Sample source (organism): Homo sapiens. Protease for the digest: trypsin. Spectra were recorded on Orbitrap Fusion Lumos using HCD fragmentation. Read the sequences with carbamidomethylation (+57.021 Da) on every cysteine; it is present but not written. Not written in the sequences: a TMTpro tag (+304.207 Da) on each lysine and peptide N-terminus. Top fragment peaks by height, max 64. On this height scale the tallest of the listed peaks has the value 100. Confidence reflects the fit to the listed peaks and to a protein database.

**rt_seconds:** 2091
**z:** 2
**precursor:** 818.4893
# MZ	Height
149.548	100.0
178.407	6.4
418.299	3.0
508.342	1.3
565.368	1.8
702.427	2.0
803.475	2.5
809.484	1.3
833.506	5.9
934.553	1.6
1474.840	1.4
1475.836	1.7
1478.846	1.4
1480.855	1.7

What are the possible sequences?
* LFHTPVEGK (90%)

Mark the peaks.
833.506 = y5; 418.299 = b1; 803.475 = b4; 702.427 = b3; 565.368 = b2; 934.553 = y6; 809.484 = precursor-H2O^2; 508.342 = y2

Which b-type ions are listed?
b1, b2, b3 and b4.

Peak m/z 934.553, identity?
Assignment for m/z 934.553: y6, i.e. the last 6 residues (TPVEGK), charge 1+.